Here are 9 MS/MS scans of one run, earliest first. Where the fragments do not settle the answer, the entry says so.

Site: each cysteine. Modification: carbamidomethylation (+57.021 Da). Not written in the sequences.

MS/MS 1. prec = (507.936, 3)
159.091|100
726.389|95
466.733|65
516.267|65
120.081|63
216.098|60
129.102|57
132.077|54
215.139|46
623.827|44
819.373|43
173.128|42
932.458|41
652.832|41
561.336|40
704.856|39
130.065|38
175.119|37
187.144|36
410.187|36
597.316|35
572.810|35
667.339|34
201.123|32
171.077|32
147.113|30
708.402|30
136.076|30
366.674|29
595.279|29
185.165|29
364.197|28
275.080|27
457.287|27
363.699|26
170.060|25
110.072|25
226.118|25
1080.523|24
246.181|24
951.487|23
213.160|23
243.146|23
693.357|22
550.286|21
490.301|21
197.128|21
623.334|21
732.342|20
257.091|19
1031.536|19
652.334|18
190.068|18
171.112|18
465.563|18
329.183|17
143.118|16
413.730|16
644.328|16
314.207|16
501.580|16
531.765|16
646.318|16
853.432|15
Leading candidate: no confident match

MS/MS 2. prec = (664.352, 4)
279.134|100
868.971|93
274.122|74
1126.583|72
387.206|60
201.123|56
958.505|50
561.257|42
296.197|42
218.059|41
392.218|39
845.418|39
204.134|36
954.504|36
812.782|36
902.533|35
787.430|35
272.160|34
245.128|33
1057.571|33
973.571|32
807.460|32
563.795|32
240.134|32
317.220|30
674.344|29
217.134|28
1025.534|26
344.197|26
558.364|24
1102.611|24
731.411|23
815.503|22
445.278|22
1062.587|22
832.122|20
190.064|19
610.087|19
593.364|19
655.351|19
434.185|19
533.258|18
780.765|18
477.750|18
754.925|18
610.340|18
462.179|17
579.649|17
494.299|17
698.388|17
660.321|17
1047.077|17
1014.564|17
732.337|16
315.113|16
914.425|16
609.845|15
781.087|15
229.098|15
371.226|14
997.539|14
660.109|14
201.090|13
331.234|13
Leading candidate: CGPFVVEKPMVIGHEASGTVIQLGK at M+1
P(correct): 0.99
Alternative assignments: none close
Monoisotopic mass: 2652.3768 Da | From protein: Sorbitol dehydrogenase (PSYICH_LOCUS7448, A0A9P0CUC1) | Organism: Psylliodes chrysocephalus
Fragment annotation:
868.971 y17^2+
561.257 b5
218.059 b2
204.134 y2
812.782 y23^3+
902.533 y9
973.571 y10
317.220 y3
344.197 internal-PFV
558.364 y5
1102.611 y11
731.411 y21^3+
815.503 y8
445.278 y4
190.064 a2
434.185 a4
533.258 a5
754.925 y15^2+
462.179 b4
579.649 y17^3+
698.388 y20^3+
660.321 b6
1047.077 y20^2+
315.113 b3
371.226 y7-17^2+
997.539 y19^2+

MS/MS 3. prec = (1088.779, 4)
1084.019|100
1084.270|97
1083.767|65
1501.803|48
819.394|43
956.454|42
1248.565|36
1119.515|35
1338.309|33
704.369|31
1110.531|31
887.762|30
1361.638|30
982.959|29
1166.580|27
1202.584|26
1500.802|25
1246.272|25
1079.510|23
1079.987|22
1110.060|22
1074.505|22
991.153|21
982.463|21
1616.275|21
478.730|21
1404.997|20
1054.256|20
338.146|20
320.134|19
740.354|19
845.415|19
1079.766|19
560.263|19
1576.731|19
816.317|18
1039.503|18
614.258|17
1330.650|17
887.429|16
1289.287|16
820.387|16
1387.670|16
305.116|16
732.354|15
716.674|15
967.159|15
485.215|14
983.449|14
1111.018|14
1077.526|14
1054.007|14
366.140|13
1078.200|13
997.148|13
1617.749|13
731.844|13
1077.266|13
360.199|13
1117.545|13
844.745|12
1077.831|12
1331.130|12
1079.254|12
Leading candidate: HEAFESDLAAHQDRVEQIAAIAQELNTLEYHDSASVNAR at M+3
P(correct): 0.70
Alternative assignments: HEAFESDLAAHQDRVEQIAAIAQ(deam)ELNTLEYHDSASVNAR at M+2 (0.10); none of these (0.20)
Fragment annotation (first sequence):
1084.019 p-17^4+ 13C
1084.270 p-17^4+ 13C2
1083.767 p-17^4+
819.394 y8
956.454 y9
1248.565 y11
1119.515 y10
704.369 y7
887.762 b24^3+ 13C
1361.638 y12
1166.580 b21^2+
1074.505 b19^2+
478.730 y9^2+
338.146 b3
320.134 b3-18
740.354 b20^3+
845.415 y15^2+
560.263 y10^2+
1576.731 y14
816.317 b7
614.258 b5
1330.650 b24^2+
887.429 b24^3+
716.674 b19^3+
485.215 b4
1077.526 b29^3+
731.844 y13^2+
360.199 y3

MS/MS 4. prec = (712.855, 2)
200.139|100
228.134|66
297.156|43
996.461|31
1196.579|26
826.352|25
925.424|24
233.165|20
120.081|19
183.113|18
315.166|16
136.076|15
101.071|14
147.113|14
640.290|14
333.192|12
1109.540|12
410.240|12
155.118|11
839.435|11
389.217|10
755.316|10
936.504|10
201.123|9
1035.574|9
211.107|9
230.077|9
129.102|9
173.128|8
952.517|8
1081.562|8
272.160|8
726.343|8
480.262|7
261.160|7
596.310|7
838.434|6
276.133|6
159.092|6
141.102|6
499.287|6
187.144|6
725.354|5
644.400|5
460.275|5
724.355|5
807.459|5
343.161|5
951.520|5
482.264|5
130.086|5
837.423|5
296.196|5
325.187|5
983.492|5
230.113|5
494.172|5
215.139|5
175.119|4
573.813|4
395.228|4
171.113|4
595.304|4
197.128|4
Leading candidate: NLSLAVADCFWK at M+1
P(correct): 0.99
Alternative assignments: none close
Monoisotopic mass: 1422.6966 Da | From protein: Dynamin-like GTPase OPA1, mitochondrial (PSYICH_LOCUS5779, A0A9P0GBF7) | Organism: Psylliodes chrysocephalus
Fragment annotation:
200.139 a2
228.134 b2
297.156 b3-18
996.461 y8
1196.579 y10
826.352 y6
925.424 y7
120.081 immonium F
183.113 internal-LS-18
315.166 b3
147.113 y1
640.290 y4
333.192 y2
1109.540 y9
410.240 b4-18
755.316 y5
201.123 internal-LS
211.107 b2-17
129.102 y1-18
173.128 internal-LS-28
272.160 internal-SLA
480.262 y3
159.092 immonium W
499.287 b5
482.264 b5-17
130.086 y1-17
494.172 internal-ADCF
171.113 internal-AV

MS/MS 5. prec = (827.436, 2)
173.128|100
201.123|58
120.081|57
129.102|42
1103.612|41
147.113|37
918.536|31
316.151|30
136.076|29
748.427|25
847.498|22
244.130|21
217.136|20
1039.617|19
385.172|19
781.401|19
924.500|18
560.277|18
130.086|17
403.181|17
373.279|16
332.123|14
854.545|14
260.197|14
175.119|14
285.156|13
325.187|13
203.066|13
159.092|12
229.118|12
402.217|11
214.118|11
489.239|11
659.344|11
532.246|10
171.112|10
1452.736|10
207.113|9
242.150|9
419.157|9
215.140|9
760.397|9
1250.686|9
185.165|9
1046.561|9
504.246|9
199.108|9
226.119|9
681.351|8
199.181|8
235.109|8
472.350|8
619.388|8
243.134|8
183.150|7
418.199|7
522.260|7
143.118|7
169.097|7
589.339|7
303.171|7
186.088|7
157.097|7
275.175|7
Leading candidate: SIDSFGQAVEM(ox)VLIK at M+1
P(correct): 0.99
Alternative assignments: none close
Monoisotopic mass: 1651.8491 Da | From protein: Very long-chain specific acyl-CoA dehydrogenase, mitochondrial (PSYICH_LOCUS4411, A0A9P0CMP5) | Organism: Psylliodes chrysocephalus
Fragment annotation:
173.128 a2
201.123 b2
120.081 immonium F
129.102 y1-18
1103.612 y10
147.113 y1
918.536 y8
316.151 b3
748.427 y6
847.498 y7
1039.617 y10-64
385.172 b4-18
130.086 y1-17
403.181 b4
373.279 y3
260.197 y2
203.066 internal-DS
229.118 internal-ID
489.239 internal-EM(ox)VL
532.246 b5-18
171.112 internal-AV
1452.736 y13
207.113 internal-SF-28
1250.686 y11
235.109 internal-SF
472.350 y4
619.388 y5
143.118 internal-AV-28
186.088 internal-GQ

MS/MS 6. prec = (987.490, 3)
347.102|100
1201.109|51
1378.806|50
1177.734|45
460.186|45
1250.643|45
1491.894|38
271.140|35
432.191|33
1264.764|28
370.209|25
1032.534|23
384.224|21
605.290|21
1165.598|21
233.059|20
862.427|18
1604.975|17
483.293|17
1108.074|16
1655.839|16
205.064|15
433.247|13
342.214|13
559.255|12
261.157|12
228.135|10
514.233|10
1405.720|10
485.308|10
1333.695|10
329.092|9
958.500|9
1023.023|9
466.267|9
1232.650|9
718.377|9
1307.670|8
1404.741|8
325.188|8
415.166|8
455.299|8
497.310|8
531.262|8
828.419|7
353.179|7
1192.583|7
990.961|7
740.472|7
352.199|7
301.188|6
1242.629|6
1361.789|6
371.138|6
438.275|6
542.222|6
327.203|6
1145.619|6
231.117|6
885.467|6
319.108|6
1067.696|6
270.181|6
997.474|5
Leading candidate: CAN(deam)IVADGIEFIGGHATSIGLGSIGDTANK at M+1
P(correct): 0.90
Alternative assignments: none close
Monoisotopic mass: 2958.4393 Da | From protein: Uncharacterized protein (PSYICH_LOCUS7844, A0A9P0GCK3) | Organism: Psylliodes chrysocephalus
Fragment annotation:
347.102 b3
1201.109 y25^2+
460.186 b4
1250.643 y26^2+
432.191 a4
1032.534 y11
605.290 y6
1165.598 y24^2+
862.427 y9
1108.074 y23^2+
1655.839 y18
433.247 y4
559.255 b5
261.157 y2
228.135 internal-IGG
1333.695 y14
329.092 b3-18
958.500 y20^2+
1023.023 y21^2+
1232.650 y13
718.377 y7
1404.741 y15
531.262 a5
828.419 y18^2+
1192.583 y25-17^2+
542.222 b5-17
1145.619 y12
319.108 a3

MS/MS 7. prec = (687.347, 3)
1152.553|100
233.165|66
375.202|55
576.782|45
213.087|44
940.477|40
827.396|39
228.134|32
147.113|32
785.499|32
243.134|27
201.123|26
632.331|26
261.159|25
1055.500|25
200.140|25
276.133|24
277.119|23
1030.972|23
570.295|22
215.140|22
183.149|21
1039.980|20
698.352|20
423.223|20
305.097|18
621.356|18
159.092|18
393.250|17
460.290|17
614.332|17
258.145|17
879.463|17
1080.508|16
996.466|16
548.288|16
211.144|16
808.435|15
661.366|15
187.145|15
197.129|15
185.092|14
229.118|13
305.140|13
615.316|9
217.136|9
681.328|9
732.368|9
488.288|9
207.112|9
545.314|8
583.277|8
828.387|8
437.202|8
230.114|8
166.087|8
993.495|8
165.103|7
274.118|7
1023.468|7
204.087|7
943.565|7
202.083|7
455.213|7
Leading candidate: FINIGSFQPDIEQFFEK at M+1
P(correct): 0.98
Alternative assignments: none close
Monoisotopic mass: 2058.0098 Da | From protein: Cytochrome P450 (PSYICH_LOCUS700, A0A9P0G7P2) | Organism: Psylliodes chrysocephalus
Fragment annotation:
1152.553 y9
233.165 a2
375.202 b3
576.782 y9^2+
213.087 internal-PD
940.477 y7
827.396 y6
228.134 internal-IN
147.113 y1
243.134 internal-IE
201.123 internal-DI-28
632.331 b6
261.159 b2
1055.500 y8
200.140 internal-IN-28
276.133 internal-FQ
277.119 internal-FE
570.295 y4
215.140 internal-IE-28
698.352 y5
423.223 y3
460.290 a4
614.332 b6-18
258.145 y2-18
185.092 internal-PD-28
229.118 internal-DI
615.316 b6-17
681.328 p-17^3+
488.288 b4
545.314 b5
455.213 internal-PDIE

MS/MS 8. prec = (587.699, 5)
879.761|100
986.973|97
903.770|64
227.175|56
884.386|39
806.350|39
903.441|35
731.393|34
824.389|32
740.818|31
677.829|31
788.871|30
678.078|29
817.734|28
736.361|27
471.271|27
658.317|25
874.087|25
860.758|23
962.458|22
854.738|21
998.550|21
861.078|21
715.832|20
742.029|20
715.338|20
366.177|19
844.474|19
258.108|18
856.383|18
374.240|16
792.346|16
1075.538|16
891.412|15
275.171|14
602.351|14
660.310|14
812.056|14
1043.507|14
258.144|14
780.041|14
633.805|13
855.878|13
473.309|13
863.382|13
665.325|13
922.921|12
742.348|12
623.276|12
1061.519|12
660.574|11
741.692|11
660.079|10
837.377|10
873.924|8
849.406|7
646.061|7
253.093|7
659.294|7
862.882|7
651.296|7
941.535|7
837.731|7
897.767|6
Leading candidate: no peptide assigned

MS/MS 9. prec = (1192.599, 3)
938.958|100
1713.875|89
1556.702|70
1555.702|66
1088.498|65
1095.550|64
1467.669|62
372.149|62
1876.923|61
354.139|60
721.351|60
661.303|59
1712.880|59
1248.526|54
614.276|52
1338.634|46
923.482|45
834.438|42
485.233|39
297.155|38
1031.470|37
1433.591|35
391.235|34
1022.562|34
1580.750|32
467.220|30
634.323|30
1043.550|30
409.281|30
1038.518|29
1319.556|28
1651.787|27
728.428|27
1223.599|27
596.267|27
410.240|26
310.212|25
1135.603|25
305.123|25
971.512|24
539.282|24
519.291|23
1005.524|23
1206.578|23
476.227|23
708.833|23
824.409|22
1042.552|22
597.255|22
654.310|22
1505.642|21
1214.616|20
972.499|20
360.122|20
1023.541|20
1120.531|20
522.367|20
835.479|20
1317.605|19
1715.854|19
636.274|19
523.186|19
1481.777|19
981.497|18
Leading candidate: ENQIEPIVVLYNGDLPQALEDQGGFLSDQFPK at M+2
P(correct): 0.85
Alternative assignments: ENQIEPIVVLYN(deam)GDLPQALEDQGGFLSDQFPK at M+1 (0.15)
Monoisotopic mass: 3572.7675 Da | From protein: Uncharacterized protein (PSYICH_LOCUS3706, A0A9P0CME2) | Organism: Psylliodes chrysocephalus
Fragment annotation (first sequence):
938.958 y17^2+
1713.875 y31-18^2+
1095.550 y10
1467.669 y13
372.149 b3
1876.923 y17
354.139 b3-18
721.351 y6
661.303 y12-17^2+
614.276 b5
1338.634 y12
923.482 b8
834.438 y7
485.233 b4
297.155 internal-PQA
391.235 y3
1022.562 b9
1580.750 y14
467.220 b4-18
634.323 y5
409.281 internal-PIVV
1038.518 y9
1651.787 y15
1223.599 y11
596.267 b5-18
410.240 internal-LPQA
310.212 internal-PIV
539.282 y10-18^2+
519.291 y4
1005.524 b9-17
1206.578 y11-17
824.409 b7
597.255 b5-17
654.310 internal-PQALED
522.367 internal-PIVVL
981.497 y8

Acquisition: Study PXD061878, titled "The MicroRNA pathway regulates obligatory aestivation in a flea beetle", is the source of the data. Taxon: Psylliodes chrysocephalus. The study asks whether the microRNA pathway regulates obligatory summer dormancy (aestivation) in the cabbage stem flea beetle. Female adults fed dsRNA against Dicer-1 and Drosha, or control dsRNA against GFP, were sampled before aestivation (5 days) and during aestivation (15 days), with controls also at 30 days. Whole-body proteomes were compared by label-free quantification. Sample details: material: whole body, adult females (pool of 4). Proteins were subjected to digestion with trypsin. The measurements used Q Exactive as the mass spectrometer and HCD for fragmentation.